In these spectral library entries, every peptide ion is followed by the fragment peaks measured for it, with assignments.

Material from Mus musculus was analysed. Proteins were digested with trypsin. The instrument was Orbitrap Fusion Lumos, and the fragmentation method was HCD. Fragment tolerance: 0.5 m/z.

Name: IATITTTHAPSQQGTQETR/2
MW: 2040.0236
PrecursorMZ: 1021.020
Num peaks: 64
175.16 46 y1
211.20 11
228.21 10
241.11 13
276.07 36 y2
286.23 14 b3
369.45 15
372.08 10
375.27 11
380.84 24
399.33 14 b4
479.14 12
493.43 11
554.29 10
564.22 35
571.28 14
572.31 20
583.96 20
594.51 13
632.30 53
633.33 19
645.46 18
670.32 27 y12²⁺
686.26 24
699.81 19
702.31 21 b7
715.56 33
737.42 31
742.34 18
744.33 26
794.31 17
808.13 15
819.30 28 y7
821.84 25 y15²⁺
839.52 34 b8
850.60 16
878.77 17 y16²⁺
906.67 26
910.47 72 b9
929.03 49 y17²⁺
953.15 21
963.41 100
964.08 92
1003.65 28
1011.97 49 precursor-H2O²⁺
1012.66 39
1090.18 25
1128.88 21
1131.64 61 y10
1132.76 34 y10 isotope
1152.33 17
1176.85 30
1180.88 18
1202.74 64 y11
1203.52 20
1221.74 10
1222.93 10
1299.66 12
1340.02 20
1354.64 15
1360.81 28
1439.41 12
1440.82 14 y13
1441.82 21
Conf.: very high

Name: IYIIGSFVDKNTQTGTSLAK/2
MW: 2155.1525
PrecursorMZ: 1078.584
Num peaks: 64
129.12 34 y1-H2O
159.22 14
200.09 16
218.33 19 y2
277.15 77 b2
385.14 16
387.09 20
390.29 41 b3
391.22 19
403.21 19
474.19 23
475.24 35
503.34 16 b4
576.41 22 y6
636.14 15
648.43 17
677.52 15 y7
725.66 14
755.39 22 y14²⁺
793.83 16
794.74 24 b7
795.54 16
827.68 22 y16²⁺
828.38 23
862.27 34
868.63 26
884.20 29 y17²⁺
891.42 23
915.80 17
925.32 15
940.57 36 y18²⁺
941.45 27
983.60 15
992.13 27
1027.20 38
1060.40 38
1069.74 100 precursor-H2O²⁺
1070.70 100
1119.05 19
1139.13 20
1148.89 27 y11
1160.55 26
1161.49 27
1197.04 18
1203.25 14
1235.98 13
1263.88 25 y12
1265.57 33
1281.38 21
1292.61 14
1319.79 20
1326.69 29
1344.93 39
1362.67 36 y13
1373.97 16
1380.10 15
1407.44 21
1437.78 19
1439.95 29
1476.08 14
1596.92 18 y15
1653.88 19 y16
1654.78 20 y16 isotope
1985.80 16
Conf.: very high

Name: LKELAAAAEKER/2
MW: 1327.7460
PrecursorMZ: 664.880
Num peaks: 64
129.10 100
143.06 7
157.01 6 y1-H2O
173.04 6
175.14 19 y1
185.21 6
209.15 10
214.12 10 a2
216.12 12
228.04 11
242.14 24 b2
244.16 10
304.24 11 y2
325.33 9
366.34 7
368.94 25
370.97 31
399.27 12
427.40 11
430.35 32
445.55 11
460.10 12
470.22 11
484.52 12
541.21 24
544.41 29 y10²⁺
556.51 19
560.26 33
563.42 20
592.70 21
608.04 91
649.92 31
656.56 49
661.08 38
703.41 23 y6
704.44 16
737.55 13
772.61 13
774.34 26 y7
775.54 29
808.66 18
827.91 10
839.58 32
845.47 33 y8
888.64 17
889.30 15
903.51 6
908.70 12
926.53 15
940.46 7 y9-H2O
958.57 21 y9
959.67 14 y9 isotope
1013.47 9
1025.49 7 b10
1031.53 11
1087.68 52 y10
1088.66 14 y10 isotope
1089.55 10
1112.63 3
1115.54 4
1120.49 4
1131.63 5
1199.53 4
1322.60 5
Conf.: very high